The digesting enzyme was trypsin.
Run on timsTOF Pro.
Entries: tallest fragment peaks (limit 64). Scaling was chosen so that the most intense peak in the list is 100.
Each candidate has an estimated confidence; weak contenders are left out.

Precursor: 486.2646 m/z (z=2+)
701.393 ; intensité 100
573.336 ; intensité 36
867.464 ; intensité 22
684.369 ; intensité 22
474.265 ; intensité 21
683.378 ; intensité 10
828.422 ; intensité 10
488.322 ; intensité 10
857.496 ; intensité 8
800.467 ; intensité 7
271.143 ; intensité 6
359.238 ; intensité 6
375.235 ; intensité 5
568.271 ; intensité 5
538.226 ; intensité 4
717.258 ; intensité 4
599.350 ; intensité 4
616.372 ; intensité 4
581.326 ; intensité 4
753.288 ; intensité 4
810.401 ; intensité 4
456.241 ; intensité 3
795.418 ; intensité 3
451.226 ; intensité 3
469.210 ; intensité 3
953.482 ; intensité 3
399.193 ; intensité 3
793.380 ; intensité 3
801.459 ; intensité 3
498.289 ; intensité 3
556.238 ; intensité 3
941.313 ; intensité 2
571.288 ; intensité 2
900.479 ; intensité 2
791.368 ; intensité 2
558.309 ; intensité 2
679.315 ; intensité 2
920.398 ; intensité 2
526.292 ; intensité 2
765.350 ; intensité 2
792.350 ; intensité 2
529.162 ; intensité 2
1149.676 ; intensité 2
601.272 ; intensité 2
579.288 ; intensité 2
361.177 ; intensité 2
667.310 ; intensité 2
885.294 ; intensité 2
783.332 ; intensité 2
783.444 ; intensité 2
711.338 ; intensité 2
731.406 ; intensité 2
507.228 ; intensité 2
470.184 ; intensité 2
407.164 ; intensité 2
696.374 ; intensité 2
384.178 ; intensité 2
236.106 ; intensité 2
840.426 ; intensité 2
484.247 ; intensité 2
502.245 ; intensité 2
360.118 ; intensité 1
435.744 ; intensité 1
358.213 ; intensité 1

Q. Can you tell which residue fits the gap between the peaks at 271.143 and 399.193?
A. Observed difference: 128.050. Matching residue: glutamine (Q). Residue mass: 128.059.

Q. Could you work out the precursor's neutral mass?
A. 970.515 Da, where the mass equals 2 times (m/z − 1.00728).

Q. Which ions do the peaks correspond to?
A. [(271.143, "b3"), (359.238, "y3"), (399.193, "b4"), (474.265, "y4"), (573.336, "y5"), (667.310, "b7-NH3"), (683.378, "y6-H2O"), (684.369, "y6-NH3"), (701.393, "y6"), (783.444, "y7-NH3"), (800.467, "y7"), (857.496, "y8")]

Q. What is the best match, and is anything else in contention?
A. NGVQVDALR, probability 99%